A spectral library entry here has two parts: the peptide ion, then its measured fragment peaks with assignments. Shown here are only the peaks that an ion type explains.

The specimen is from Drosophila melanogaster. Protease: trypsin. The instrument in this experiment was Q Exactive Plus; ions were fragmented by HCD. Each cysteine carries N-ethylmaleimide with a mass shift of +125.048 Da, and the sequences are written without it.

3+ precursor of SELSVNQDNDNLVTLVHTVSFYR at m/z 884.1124
1068.03 : 999 <y18^2+>; 217.08 : 987 <b2>; 909.46 : 786 <y7>; 1222.66 : 672 <y10>; 399.19 : 567 <b4-H2O>; 946.98 : 475 <y16^2+>
772.40 : 417 <y6>; 1008.53 : 413 <y8>; 330.17 : 386 <b3>; 1161.08 : 368 <y20^2+>; 1321.73 : 352 <y11>; 1059.52 : 319 <y18-NH3^2+>
1002.50 : 319 <y17-NH3^2+>; 1011.01 : 302 <y17^2+>; 572.28 : 291 <y4>; 189.09 : 282 <a2>; 889.47 : 276 <y15^2+>; 417.20 : 264 <b4>
1117.56 : 258 <y19^2+>; 498.26 : 221 <b5-H2O>; 201.12 : 201 <internal-LS>; 1121.61 : 199 <y9>; 611.83 : 145 <y10^2+>; 671.35 : 136 <y5>
312.16 : 136 <b3-H2O>; 938.47 : 123 <y16-NH3^2+>; 1059.03 : 117 <y18-H2O^2+>; 1152.57 : 114 <y20-NH3^2+>; 1002.00 : 109 <y17-H2O^2+>; 1548.85 : 103 <y13>
774.93 : 102 <y13^2+>; 243.11 : 93 <internal-NQ>; 661.37 : 92 <y11^2+>; 455.23 : 91 <y7^2+>; 812.08 : 81 <y21^3+>; 1109.05 : 79 <y19-NH3^2+>
215.14 : 77 <internal-TL>; 878.43 : 70 <precursor-NH3^3+>; 516.26 : 67 <b5>; 197.13 : 66 <internal-TL-H2O>; 1217.63 : 66 <y21^2+>; 832.44 : 64 <y14^2+>
187.11 : 64 <internal-SV>; 187.14 : 63 <internal-TL-CO>; 937.98 : 62 <y16-H2O^2+>
Certainty: 99%